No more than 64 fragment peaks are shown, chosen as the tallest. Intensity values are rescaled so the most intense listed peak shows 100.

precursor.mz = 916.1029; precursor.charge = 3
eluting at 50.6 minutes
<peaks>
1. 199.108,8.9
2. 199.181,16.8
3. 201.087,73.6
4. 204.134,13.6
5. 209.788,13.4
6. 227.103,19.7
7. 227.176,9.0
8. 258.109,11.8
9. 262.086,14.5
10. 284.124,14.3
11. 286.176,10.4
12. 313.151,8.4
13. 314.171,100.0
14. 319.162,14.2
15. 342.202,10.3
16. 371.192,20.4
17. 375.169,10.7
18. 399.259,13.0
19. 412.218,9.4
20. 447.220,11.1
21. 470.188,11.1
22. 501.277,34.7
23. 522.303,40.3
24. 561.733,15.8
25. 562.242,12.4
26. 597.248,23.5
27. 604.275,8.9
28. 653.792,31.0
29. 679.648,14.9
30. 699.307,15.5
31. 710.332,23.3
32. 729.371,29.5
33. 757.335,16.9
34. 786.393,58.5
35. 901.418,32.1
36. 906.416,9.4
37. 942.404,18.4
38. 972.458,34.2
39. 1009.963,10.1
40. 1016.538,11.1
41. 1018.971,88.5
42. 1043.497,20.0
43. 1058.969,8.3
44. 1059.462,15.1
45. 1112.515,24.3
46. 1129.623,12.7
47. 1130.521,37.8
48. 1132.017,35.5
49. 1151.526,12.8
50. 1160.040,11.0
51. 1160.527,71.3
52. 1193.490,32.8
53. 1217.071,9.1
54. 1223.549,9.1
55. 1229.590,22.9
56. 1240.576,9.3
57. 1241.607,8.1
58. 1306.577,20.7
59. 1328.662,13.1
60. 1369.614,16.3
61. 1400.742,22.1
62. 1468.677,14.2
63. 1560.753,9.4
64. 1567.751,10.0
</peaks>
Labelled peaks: y2 at 204.134, y3 at 319.162, y4 at 447.220, y5 at 562.242, y6 at 699.307, y8 at 942.404, y10 at 1112.515, y11 at 1240.576, y12 at 1369.614, y13 at 1468.677, y14 at 1567.751, y19^2 at 1018.971, y21^2 at 1132.017, y22^2 at 1160.527, y23^2 at 1217.071, b2 at 201.087, b3 at 314.171, y11-NH3 at 1223.549, y19-H2O^2 at 1009.963, y22-H2O^2 at 1151.526, a3 at 286.176, int(PE-CO) at 199.108, int(LI-CO) at 199.181, int(PE) at 227.103, int(LI) at 227.176, int(EQ) at 258.109, int(GPE) at 284.124, int(PEGAD) at 470.188
Proposed sequence: AELIGPEPEGADVVEQGLGWHN[Deamidated]QN[Deamidated]GK [secure, 98%]
Calculated monoisotopic mass: 2745.2882 Da
Mass error: -0.5 ppm
Matched intensity: 48%
Bond coverage: 16 of 25
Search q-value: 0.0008
Source protein: Catalase-peroxidase (katG, P73911)
Species: Synechocystis sp.
Order not shown by the fragments: A1-E2, P6-E7, P8-D12, G17-L18, G19-W20, G25-K26

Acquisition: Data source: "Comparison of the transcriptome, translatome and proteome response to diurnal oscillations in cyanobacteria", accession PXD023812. Sample species: Synechocystis sp. PCC 6803 substr. GT-I. Conditions of this sample: strain: PCC 6803 substrain GT-I; material: cells; medium: BG-11; setting: turbidostat photobioreactor, artificial day-night light regime, 7% CO2. The peptides come from proteins digested with trypsin. How were the spectra acquired? On Q Exactive HF, using HCD.